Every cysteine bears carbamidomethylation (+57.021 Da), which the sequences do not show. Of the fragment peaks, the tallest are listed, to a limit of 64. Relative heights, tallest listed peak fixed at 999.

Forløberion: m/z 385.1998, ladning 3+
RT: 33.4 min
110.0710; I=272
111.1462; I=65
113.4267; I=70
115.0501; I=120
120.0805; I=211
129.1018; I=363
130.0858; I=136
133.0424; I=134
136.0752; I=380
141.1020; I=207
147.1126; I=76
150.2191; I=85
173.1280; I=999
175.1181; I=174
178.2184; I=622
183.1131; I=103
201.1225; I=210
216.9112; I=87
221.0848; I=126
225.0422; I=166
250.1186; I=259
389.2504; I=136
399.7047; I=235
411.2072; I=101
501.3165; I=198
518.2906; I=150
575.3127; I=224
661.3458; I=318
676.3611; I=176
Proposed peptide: SLNYTGEK[+114.0429]K
Chance of being right: 99%
Other possibilities: nothing close
Modifications: a diglycine remnant of ubiquitin on K8
Precursor mass error: +0.1 ppm
Matched intensity: 48%
Bonds covered: 6 of 8
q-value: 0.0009
Protein: Fanconi anemia group I protein (FANCI, Q9NVI1)
Location: 1222-1230
Neutral mass: 1152.578 Da
Order not shown by the fragments: S1-L2, N3-Y4
Marked peaks: a2+ = 173.1280; Imm-Y = 136.0752; y1-H2O+ = 129.1018; y4+ = 575.3127; b2+ = 201.1225; y5+ = 676.3611; y3+ = 518.2906; y2+ = 389.2504; y1-NH3+ = 130.0858; b2-H2O+ = 183.1131; y6-H2O++ = 411.2072; y1+ = 147.1126

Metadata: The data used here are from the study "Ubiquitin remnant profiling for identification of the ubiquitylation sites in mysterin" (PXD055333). Source species: Homo sapiens. Conditions of this sample: strain: HEK293T; material: cells; genotype: mysterin RING finger mutant (H4014N) overexpression; extract: K-ε-GG ubiquitin remnant peptide enrichment. Protein cleavage by trypsin. Acquisition details: instrument Orbitrap Fusion Lumos, fragmentation HCD.